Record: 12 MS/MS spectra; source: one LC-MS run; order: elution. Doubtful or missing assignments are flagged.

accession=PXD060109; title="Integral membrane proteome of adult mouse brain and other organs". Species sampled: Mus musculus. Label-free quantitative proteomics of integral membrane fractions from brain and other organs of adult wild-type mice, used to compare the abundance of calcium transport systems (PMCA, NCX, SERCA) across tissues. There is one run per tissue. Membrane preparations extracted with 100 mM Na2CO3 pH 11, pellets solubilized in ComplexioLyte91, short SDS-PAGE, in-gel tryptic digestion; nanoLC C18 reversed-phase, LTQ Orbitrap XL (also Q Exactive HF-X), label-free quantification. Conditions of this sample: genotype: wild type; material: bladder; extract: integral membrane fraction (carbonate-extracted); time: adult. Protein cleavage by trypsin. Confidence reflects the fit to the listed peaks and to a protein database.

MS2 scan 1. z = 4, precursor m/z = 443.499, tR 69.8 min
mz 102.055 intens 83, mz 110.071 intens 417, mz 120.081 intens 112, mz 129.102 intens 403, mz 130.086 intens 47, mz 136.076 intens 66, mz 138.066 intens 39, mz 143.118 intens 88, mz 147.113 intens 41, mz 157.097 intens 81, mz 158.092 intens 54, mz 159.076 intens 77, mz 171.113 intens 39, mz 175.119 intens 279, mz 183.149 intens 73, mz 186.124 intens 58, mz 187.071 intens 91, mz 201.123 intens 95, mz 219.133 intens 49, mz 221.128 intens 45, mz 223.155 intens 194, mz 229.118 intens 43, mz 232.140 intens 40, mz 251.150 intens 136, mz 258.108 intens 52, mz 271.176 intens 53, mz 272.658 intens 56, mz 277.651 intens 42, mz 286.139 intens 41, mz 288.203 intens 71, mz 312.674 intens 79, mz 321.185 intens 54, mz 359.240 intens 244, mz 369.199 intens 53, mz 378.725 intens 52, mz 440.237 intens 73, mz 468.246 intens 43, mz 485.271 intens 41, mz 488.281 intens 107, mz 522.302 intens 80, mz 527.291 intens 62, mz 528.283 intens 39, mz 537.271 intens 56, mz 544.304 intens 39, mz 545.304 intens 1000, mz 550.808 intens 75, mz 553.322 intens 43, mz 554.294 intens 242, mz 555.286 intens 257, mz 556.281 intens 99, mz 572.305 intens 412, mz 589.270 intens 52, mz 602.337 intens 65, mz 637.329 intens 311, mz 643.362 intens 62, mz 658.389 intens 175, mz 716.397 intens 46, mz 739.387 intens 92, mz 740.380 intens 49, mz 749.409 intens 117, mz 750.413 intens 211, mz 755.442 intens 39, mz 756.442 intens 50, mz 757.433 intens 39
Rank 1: TGVEVGKPTH[Carbamidomethyl]FTVLTK (0.30)
Peak assignments: [(147.113, "y1"), (550.808, "y9++"), (643.362, "y11++"), (757.433, "y13++"), (159.076, "b2"), (129.102, "y1-H2O"), (130.086, "y1-NH3"), (468.246, "b5-H2O"), (750.413, "b8-H2O"), (102.055, "E immonium"), (110.071, "H immonium"), (120.081, "F immonium")]

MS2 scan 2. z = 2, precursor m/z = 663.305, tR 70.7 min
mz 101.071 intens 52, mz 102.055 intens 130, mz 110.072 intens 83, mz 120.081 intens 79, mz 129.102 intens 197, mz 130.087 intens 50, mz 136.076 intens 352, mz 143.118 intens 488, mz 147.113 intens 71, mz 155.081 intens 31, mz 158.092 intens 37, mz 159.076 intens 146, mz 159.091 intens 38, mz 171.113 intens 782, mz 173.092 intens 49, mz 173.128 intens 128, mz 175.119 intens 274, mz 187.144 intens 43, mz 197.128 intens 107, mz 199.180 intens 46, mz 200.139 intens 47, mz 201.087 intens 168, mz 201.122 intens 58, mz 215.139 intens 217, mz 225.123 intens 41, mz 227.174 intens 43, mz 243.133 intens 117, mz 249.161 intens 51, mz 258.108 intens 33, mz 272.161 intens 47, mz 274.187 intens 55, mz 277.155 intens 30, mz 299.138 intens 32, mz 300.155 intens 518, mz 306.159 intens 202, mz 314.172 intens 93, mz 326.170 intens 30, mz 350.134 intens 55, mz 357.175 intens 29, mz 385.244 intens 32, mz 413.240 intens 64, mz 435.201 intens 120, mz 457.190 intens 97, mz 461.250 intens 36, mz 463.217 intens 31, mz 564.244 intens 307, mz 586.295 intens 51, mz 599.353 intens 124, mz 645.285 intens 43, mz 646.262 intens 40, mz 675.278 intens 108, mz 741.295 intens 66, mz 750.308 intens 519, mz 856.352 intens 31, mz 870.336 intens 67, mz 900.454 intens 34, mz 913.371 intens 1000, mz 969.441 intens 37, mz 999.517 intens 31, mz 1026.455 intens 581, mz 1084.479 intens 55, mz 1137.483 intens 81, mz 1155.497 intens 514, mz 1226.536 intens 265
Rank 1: VAELYE[Carbamidomethyl]EEMR (0.75)
Peak assignments: [(175.119, "y1"), (306.159, "y2"), (435.201, "y3"), (564.244, "y4"), (750.308, "y5"), (913.371, "y6"), (457.190, "y6++"), (1026.455, "y7"), (1155.497, "y8"), (1226.536, "y9"), (171.113, "b2"), (300.155, "b3"), (413.240, "b4"), (158.092, "y1-NH3"), (1137.483, "y8-H2O"), (143.118, "a2"), (272.161, "a3"), (385.244, "a4"), (173.092, "internal AE-CO"), (201.087, "internal AE"), (215.139, "internal EL-CO"), (225.123, "internal EL-H2O"), (243.133, "internal EL"), (249.161, "internal LY-CO"), (277.155, "internal LY"), (314.172, "internal AEL"), (350.134, "internal YE[Carbamidomethyl]"), (463.217, "internal LYE[Carbamidomethyl]"), (102.055, "E immonium"), (136.076, "Y immonium")]

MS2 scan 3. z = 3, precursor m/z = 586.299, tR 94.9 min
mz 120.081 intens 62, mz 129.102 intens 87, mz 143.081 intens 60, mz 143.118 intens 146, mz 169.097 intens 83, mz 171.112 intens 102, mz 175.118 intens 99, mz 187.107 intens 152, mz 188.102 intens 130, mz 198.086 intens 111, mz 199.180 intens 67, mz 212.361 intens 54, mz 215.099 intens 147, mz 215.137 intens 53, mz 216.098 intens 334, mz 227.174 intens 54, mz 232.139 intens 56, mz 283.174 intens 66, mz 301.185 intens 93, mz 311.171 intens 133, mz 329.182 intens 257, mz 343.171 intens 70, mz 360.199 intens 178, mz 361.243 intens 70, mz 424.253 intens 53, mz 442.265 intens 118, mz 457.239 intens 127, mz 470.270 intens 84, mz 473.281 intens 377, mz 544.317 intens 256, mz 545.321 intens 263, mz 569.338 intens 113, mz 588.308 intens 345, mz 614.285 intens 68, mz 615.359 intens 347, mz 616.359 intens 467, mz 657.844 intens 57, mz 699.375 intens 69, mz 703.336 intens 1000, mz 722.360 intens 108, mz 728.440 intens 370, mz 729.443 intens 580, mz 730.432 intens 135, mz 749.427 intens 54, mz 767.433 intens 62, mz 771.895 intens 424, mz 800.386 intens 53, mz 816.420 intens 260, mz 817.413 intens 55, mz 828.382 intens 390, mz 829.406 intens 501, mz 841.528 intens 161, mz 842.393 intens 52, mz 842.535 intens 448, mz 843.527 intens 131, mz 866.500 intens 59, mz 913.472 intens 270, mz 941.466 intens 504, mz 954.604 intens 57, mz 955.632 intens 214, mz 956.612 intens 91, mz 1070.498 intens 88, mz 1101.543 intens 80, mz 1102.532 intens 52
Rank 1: no peptide assigned

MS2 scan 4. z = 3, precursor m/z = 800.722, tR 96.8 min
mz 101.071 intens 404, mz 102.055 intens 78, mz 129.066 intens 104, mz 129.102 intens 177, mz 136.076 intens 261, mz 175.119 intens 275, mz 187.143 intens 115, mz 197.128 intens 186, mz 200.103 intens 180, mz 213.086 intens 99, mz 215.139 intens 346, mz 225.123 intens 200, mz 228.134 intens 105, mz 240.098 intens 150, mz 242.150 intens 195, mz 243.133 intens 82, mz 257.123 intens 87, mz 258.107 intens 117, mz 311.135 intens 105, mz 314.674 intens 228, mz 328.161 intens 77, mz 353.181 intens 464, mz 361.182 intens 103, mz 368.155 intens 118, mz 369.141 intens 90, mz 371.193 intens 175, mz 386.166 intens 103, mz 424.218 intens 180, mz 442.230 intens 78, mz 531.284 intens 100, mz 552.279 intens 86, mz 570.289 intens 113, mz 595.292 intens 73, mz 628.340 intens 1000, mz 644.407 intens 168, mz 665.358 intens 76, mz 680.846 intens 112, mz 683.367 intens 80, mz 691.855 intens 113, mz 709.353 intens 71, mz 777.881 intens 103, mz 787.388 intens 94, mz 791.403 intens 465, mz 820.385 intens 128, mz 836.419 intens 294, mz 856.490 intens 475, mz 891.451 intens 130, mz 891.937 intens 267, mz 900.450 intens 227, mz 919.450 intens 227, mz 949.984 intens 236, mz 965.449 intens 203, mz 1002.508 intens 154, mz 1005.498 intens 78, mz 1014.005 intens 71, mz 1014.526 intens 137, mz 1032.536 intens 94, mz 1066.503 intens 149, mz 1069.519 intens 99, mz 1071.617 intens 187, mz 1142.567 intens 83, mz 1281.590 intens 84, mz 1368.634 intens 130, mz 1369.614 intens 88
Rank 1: KDLYANNVLS[Formyl]GGTTM[Oxidation]YPGIADR (0.20); else KDLYANNVLSGGTT[Formyl]M[Oxidation]YPGIADR (0.10); else KDLYANNVLSGGT[Formyl]TM[Oxidation]YPGIADR (0.10)
Peak assignments, assuming the first: [(175.119, "y1"), (361.182, "y3"), (531.284, "y5"), (628.340, "y6"), (314.674, "y6++"), (791.403, "y7"), (1369.614, "y13"), (353.181, "b6++"), (900.450, "b8-H2O"), (1014.526, "b9-NH3"), (242.150, "internal GIA"), (328.161, "internal NNV"), (442.230, "internal NVLS[Formyl]"), (136.076, "Y immonium")]

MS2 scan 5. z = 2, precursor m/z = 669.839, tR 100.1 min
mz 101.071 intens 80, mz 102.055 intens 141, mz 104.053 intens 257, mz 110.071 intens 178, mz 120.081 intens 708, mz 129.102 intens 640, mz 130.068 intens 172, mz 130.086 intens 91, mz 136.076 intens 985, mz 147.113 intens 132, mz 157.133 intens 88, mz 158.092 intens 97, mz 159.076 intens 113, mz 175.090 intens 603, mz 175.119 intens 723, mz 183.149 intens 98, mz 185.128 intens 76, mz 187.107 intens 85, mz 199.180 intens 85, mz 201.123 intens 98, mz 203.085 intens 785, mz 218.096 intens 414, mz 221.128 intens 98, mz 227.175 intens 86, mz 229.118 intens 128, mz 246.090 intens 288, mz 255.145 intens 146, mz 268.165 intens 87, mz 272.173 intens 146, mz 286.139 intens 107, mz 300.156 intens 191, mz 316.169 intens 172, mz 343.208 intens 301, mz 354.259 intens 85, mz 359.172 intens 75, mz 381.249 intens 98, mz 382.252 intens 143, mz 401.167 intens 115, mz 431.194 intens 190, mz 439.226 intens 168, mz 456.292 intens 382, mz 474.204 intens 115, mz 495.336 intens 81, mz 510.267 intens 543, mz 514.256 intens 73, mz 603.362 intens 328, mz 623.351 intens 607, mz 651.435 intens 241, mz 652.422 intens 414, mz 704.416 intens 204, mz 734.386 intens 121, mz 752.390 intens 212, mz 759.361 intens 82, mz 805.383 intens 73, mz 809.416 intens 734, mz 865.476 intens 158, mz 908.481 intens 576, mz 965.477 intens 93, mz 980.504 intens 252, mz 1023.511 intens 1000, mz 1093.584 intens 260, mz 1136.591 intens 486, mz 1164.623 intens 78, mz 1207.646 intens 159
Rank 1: MALDVE[Carbamidomethyl]IATYR (0.70)
Peak assignments: [(175.119, "y1"), (439.226, "y3"), (510.267, "y4"), (623.351, "y5"), (809.416, "y6"), (908.481, "y7"), (1023.511, "y8"), (1136.591, "y9"), (203.085, "b2"), (316.169, "b3"), (431.194, "b4"), (158.092, "y1-NH3"), (175.090, "a2"), (157.133, "internal AL-CO"), (185.128, "internal AL"), (201.123, "internal LD-CO"), (229.118, "internal LD"), (286.139, "internal VE[Carbamidomethyl]"), (300.156, "internal E[Carbamidomethyl]I"), (401.167, "internal DVE[Carbamidomethyl]"), (104.053, "M immonium"), (136.076, "Y immonium")]

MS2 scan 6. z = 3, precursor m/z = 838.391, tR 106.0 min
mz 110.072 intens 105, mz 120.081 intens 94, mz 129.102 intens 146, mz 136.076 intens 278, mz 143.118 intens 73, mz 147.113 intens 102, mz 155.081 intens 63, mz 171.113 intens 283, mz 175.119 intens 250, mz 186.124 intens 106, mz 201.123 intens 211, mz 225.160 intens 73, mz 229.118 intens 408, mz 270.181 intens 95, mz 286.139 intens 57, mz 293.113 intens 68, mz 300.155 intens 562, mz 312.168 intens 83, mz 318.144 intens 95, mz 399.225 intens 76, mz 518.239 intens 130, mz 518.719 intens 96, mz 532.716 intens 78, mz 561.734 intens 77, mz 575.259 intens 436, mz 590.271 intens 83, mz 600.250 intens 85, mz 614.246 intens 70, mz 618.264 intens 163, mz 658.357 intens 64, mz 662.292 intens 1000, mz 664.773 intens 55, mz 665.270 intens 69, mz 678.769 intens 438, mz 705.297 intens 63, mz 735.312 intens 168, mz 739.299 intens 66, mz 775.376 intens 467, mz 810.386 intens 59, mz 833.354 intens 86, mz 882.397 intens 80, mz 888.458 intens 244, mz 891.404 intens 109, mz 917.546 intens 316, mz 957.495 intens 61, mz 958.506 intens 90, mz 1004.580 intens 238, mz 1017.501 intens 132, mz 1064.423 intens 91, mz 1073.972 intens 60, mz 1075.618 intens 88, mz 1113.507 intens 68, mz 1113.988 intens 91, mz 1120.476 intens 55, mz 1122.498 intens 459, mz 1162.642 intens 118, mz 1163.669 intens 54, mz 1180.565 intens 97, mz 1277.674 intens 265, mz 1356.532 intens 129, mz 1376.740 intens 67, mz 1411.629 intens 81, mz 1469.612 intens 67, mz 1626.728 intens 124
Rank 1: LGVPGYYHSQGC[Propionamide]YELISGPMDR (0.75)
Peak assignments: [(175.119, "y1"), (518.239, "y4"), (575.259, "y5"), (662.292, "y6"), (775.376, "y7"), (888.458, "y8"), (1017.501, "y9"), (1180.565, "y10"), (1411.629, "y12"), (1626.728, "y14"), (882.397, "y15++"), (1073.972, "y18++"), (1122.498, "y19++"), (171.113, "b2"), (270.181, "b3"), (1113.988, "y19-NH3++"), (143.118, "a2"), (155.081, "internal PG"), (201.123, "internal IS"), (293.113, "internal YE"), (318.144, "internal PGY"), (618.264, "internal PGYYH"), (705.297, "internal PGYYHS"), (110.072, "H immonium"), (136.076, "Y immonium")]

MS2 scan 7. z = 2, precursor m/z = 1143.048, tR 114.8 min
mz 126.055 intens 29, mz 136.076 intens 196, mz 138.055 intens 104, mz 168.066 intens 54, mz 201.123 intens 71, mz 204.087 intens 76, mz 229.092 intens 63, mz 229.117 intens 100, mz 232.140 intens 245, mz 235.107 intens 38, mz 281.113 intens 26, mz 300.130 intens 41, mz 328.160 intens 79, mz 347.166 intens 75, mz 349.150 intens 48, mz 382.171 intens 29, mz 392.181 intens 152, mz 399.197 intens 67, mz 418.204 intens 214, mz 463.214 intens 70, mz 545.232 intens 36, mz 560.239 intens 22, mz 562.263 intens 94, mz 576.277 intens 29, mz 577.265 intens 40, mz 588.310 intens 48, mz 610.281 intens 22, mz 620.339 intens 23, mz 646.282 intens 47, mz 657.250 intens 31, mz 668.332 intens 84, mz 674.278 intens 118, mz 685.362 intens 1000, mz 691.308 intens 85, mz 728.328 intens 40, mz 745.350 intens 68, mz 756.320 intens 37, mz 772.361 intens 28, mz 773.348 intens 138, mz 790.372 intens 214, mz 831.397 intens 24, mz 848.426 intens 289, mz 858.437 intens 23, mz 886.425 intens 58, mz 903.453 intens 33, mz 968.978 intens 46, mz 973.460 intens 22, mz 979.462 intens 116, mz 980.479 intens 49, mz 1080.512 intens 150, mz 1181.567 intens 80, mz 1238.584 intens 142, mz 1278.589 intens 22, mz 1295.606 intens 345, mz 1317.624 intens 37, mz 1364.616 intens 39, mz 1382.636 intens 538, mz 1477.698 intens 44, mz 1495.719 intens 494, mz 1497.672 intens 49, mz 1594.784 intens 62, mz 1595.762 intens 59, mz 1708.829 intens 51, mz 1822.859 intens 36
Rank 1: no peptide assigned

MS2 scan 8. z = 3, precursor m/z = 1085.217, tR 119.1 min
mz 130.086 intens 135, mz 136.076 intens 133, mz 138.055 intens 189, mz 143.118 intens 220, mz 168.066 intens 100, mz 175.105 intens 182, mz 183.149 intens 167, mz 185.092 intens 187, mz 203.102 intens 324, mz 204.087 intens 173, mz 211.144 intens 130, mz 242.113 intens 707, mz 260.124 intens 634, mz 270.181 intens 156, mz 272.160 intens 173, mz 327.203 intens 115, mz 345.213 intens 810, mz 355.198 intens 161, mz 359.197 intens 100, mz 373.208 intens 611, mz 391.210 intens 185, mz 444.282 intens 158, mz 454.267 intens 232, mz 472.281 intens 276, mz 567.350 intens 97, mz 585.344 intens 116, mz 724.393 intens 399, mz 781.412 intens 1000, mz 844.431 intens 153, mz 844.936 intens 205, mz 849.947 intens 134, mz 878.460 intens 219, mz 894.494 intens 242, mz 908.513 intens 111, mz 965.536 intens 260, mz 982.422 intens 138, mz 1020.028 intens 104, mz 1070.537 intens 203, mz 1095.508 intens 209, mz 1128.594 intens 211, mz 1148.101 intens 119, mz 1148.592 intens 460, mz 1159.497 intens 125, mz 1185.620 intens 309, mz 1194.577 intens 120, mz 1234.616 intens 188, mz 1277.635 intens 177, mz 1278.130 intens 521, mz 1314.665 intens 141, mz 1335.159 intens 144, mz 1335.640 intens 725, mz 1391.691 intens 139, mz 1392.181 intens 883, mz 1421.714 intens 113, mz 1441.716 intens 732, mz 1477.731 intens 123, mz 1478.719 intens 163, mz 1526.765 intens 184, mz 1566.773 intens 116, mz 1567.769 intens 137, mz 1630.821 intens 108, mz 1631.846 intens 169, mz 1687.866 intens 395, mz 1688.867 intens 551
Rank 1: TTGIVLDSGDGVTHNVPIYEGYALPH[Carbamidomethyl]AIMR (0.65); else TTGIVLDSGDGVTHNVPIYEGYALPHAIM[Carbamidomethyl]R (0.10)
Peak assignments, assuming the first: [(781.412, "y6"), (391.210, "y6++"), (894.494, "y7"), (965.536, "y8"), (1128.594, "y9"), (1185.620, "y10"), (1314.665, "y11"), (1477.731, "y12"), (1687.866, "y14"), (1148.101, "y20++"), (1277.635, "y23++"), (1335.159, "y24++"), (1391.691, "y25++"), (203.102, "b2"), (260.124, "b3"), (373.208, "b4"), (472.281, "b5"), (844.431, "b9"), (1566.773, "b16"), (1567.769, "y29-H2O++"), (185.092, "b2-H2O"), (242.113, "b3-H2O"), (355.198, "b4-H2O"), (454.267, "b5-H2O"), (567.350, "b6-H2O"), (1335.640, "b14-H2O"), (175.105, "a2"), (345.213, "a4"), (444.282, "a5"), (183.149, "internal PI-CO"), (211.144, "internal PI"), (270.181, "internal GIV"), (272.160, "internal TGI"), (136.076, "Y immonium"), (1278.130, "y23++ M+1"), (1688.867, "y14 M+1")]

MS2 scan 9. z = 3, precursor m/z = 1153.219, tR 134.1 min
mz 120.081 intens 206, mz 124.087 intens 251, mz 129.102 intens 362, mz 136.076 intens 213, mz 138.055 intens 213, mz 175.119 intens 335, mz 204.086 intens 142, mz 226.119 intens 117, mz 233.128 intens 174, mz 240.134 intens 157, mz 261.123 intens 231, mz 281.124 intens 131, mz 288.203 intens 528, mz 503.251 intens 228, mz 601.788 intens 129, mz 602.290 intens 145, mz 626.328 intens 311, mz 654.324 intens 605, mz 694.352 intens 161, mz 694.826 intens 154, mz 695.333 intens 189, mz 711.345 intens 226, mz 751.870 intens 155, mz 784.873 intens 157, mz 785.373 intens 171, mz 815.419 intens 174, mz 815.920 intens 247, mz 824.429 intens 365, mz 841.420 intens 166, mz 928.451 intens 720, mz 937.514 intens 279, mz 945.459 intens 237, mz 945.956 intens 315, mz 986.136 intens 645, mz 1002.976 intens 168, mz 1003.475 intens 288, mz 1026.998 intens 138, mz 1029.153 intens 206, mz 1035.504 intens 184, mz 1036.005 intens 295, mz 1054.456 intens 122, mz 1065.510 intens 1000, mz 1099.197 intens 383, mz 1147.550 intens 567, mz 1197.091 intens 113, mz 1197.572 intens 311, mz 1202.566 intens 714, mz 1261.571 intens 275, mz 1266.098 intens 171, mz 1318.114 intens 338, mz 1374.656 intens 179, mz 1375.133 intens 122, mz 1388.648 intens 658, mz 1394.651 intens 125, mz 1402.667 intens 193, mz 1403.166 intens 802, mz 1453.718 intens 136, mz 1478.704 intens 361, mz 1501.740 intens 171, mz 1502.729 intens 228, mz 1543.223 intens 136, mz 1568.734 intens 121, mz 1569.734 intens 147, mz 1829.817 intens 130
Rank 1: YPIE[Methyl]HGIITNWDDMEKIWHHSFYNELR (0.80)
Peak assignments: [(175.119, "y1"), (288.203, "y2"), (694.352, "y5"), (841.420, "y6"), (928.451, "y7"), (1065.510, "y8"), (1202.566, "y9"), (601.788, "y9++"), (1388.648, "y10"), (694.826, "y10++"), (1501.740, "y11"), (815.419, "y12++"), (945.459, "y14++"), (1002.976, "y15++"), (1402.667, "y22++"), (261.123, "b2"), (654.324, "b5"), (711.345, "b6"), (824.429, "b7"), (937.514, "b8"), (1453.718, "b12"), (1568.734, "b13"), (784.873, "b13++"), (1035.504, "b17++"), (1026.998, "b17-NH3++"), (233.128, "a2"), (626.328, "a5"), (1147.550, "parent-NH3+++"), (281.124, "internal E[Methyl]H"), (120.081, "F immonium"), (136.076, "Y immonium"), (602.290, "y9++ M+1"), (695.333, "y10++ M+1"), (785.373, "b13++ M+1"), (815.920, "y12++ M+1"), (945.956, "y14++ M+1"), (1003.475, "y15++ M+1"), (1036.005, "b17++ M+1"), (1569.734, "b13 M+1")]

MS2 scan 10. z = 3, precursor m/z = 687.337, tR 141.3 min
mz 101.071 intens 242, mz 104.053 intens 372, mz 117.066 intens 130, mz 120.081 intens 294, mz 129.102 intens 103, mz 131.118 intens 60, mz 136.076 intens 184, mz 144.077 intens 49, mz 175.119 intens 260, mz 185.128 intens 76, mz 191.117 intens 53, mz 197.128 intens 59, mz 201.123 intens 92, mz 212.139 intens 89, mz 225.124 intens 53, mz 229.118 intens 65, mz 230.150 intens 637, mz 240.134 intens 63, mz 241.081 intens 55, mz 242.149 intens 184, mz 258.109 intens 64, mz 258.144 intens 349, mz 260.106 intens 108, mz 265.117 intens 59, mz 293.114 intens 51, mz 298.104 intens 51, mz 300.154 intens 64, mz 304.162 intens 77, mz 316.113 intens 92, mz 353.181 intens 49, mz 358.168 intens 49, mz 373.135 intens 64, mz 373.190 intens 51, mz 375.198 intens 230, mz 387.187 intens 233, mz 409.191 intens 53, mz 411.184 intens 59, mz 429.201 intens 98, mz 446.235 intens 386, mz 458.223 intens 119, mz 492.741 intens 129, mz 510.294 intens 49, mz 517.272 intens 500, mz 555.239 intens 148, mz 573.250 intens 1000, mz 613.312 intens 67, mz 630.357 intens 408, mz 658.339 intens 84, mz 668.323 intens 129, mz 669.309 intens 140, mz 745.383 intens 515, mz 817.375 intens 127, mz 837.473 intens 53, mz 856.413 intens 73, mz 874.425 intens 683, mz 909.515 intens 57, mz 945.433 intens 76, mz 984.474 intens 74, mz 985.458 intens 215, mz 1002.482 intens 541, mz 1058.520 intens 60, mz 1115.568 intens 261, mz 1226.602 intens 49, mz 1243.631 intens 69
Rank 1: [Carbamidomethyl]-SLEADLMQLQEDLAAAER (0.65)
Peak assignments: [(175.119, "y1"), (304.162, "y2"), (375.198, "y3"), (446.235, "y4"), (517.272, "y5"), (630.357, "y6"), (745.383, "y7"), (874.425, "y8"), (1002.482, "y9"), (1115.568, "y10"), (1243.631, "y11"), (258.144, "b2"), (387.187, "b3"), (458.223, "b4"), (573.250, "b5"), (817.375, "b7"), (945.433, "b8"), (1058.520, "b9"), (358.168, "y3-NH3"), (856.413, "y8-H2O"), (429.201, "y8-NH3++"), (984.474, "y9-H2O"), (985.458, "y9-NH3"), (492.741, "y9-H2O++"), (1226.602, "y11-NH3"), (613.312, "y11-H2O++"), (240.134, "b2-H2O"), (555.239, "b5-H2O"), (668.323, "b6-H2O"), (117.066, "a1"), (230.150, "a2"), (185.128, "internal LA"), (201.123, "internal DL-CO"), (229.118, "internal DL"), (242.149, "internal QL"), (258.109, "internal QE"), (260.106, "internal MQ"), (298.104, "internal EAD-H2O"), (300.154, "internal ADL"), (316.113, "internal EAD"), (373.135, "internal QED"), (373.190, "internal LMQ"), (101.071, "Q immonium"), (104.053, "M immonium")]

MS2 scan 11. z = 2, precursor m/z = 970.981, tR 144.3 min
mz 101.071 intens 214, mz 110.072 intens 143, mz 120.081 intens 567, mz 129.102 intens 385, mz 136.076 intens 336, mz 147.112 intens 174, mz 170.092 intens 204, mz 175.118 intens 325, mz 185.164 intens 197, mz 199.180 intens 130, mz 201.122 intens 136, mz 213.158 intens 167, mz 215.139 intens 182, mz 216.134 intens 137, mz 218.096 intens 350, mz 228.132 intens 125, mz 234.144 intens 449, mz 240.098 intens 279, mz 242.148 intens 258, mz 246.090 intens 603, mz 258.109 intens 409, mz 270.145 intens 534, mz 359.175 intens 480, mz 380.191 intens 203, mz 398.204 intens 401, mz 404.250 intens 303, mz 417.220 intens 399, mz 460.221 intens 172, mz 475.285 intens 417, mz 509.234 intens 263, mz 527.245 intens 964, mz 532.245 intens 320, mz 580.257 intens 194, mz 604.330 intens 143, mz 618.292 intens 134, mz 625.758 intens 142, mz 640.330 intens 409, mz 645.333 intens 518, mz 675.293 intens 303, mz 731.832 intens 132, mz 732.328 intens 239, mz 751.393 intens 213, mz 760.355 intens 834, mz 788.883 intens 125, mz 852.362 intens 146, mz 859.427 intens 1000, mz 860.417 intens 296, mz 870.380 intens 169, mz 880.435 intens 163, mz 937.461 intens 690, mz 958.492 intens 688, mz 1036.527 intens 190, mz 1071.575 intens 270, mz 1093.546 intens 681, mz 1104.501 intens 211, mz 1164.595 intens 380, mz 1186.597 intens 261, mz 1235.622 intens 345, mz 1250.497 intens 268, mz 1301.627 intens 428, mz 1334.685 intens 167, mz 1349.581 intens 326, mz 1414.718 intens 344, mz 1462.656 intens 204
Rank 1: [Formyl]-LQQELDDLVVDLDNQR (0.85)
Calculated mass: 1939.9487 Da
Cleavages seen: 13 of 15
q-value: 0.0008
Source protein: Myosin-11 (Myh11, O08638)
Peak assignments: [(175.118, "y1"), (417.220, "y3"), (532.245, "y4"), (645.333, "y5"), (760.355, "y6"), (859.427, "y7"), (958.492, "y8"), (1071.575, "y9"), (1186.597, "y10"), (1301.627, "y11"), (1414.718, "y12"), (270.145, "b2"), (398.204, "b3"), (527.245, "b4"), (640.330, "b5"), (870.380, "b7"), (380.191, "b3-H2O"), (509.234, "b4-H2O"), (852.362, "b7-H2O"), (242.148, "a2"), (185.164, "internal LV-CO"), (213.158, "internal LV"), (240.098, "internal QE-H2O"), (258.109, "internal QE"), (101.071, "Q immonium")]

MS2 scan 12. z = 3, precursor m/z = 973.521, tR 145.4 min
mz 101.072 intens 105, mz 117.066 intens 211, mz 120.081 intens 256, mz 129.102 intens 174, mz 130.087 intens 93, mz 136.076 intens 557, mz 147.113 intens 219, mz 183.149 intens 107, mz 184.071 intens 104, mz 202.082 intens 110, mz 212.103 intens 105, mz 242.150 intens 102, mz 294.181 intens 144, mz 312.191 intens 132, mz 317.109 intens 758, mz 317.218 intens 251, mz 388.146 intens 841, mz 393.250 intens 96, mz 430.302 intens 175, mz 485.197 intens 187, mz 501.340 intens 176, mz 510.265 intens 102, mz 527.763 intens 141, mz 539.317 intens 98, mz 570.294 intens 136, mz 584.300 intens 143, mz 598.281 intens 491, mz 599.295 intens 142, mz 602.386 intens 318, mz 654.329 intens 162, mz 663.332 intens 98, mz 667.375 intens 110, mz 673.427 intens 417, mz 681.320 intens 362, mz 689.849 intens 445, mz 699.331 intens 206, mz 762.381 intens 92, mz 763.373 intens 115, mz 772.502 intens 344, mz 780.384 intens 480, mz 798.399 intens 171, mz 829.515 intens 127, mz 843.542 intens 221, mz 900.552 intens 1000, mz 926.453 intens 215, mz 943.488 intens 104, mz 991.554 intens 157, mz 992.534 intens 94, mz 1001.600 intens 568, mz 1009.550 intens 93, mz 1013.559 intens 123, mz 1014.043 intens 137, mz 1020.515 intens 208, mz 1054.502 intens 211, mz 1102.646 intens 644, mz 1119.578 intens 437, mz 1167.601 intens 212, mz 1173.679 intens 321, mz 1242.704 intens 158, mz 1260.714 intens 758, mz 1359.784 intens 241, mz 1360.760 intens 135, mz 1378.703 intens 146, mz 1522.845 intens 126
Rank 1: [Carbamidomethyl]-SGDAPITVQQLGTAYVSATTGAVATALGLK (0.70)
Peak assignments: [(147.113, "y1"), (317.218, "y3"), (430.302, "y4"), (501.340, "y5"), (602.386, "y6"), (673.427, "y7"), (900.552, "y10"), (1001.600, "y11"), (1102.646, "y12"), (1173.679, "y13"), (1260.714, "y14"), (1359.784, "y15"), (1522.845, "y16"), (202.082, "b2"), (317.109, "b3"), (388.146, "b4"), (485.197, "b5"), (598.281, "b6"), (699.331, "b7"), (798.399, "b8"), (926.453, "b9"), (1167.601, "b11"), (129.102, "y1-H2O"), (130.087, "y1-NH3"), (1242.704, "y14-H2O"), (184.071, "b2-H2O"), (681.320, "b7-H2O"), (780.384, "b8-H2O"), (1378.703, "b14-H2O"), (117.066, "a1"), (242.150, "internal QL"), (294.181, "internal PIT-H2O"), (312.191, "internal PIT"), (539.317, "internal PITVQ"), (667.375, "internal PITVQQ"), (101.072, "Q immonium"), (136.076, "Y immonium")]